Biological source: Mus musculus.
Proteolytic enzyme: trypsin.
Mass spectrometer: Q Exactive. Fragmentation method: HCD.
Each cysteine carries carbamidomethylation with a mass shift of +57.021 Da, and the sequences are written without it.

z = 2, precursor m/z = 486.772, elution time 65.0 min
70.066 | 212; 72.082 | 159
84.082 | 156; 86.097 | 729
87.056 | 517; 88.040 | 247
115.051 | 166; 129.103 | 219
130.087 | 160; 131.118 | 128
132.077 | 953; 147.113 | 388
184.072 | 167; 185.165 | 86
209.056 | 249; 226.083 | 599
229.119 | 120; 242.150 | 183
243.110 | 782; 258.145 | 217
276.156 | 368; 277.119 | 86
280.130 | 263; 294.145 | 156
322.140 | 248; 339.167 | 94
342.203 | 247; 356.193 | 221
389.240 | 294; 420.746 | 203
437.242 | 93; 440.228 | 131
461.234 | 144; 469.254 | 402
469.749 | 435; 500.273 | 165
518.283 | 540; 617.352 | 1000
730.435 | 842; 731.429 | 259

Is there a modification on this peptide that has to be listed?
No.

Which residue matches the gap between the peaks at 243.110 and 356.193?
Spacing 113.083 -> leucine or isoleucine (L/I), residue mass 113.084.

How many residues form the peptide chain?
The peptide has 8 residues.

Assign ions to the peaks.
72.082 = Imm-V, 84.082 = Imm-K-17, 86.097 = Imm-L/I, 87.056 = a1, 129.103 = y1-18, 130.087 = y1-17, 147.113 = y1, 226.083 = b2-17, 229.119 = int VE, 242.150 = int QL, 243.110 = b2, 258.145 = y2-18, 276.156 = y2, 339.167 = b3-17, 342.203 = int LVE, 356.193 = b3, 389.240 = y3, 420.746 = y7-18(2+), 500.273 = y4-18, 518.283 = y4, 617.352 = y5, 730.435 = y6

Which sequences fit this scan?
1. NQLVEIEK | 99%

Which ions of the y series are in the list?
y1, y2, y3, y4, y5 and y6.

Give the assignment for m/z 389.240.
The peak at m/z 389.240 is the ion y3, which here means the last 3 residues (IEK), charge 1+.

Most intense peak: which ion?
The peak at m/z 617.352 is the ion y5, which here means the last 5 residues (VEIEK), charge 1+.

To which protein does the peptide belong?
Haptoglobin (Hp, Q61646), residues 169 to 176.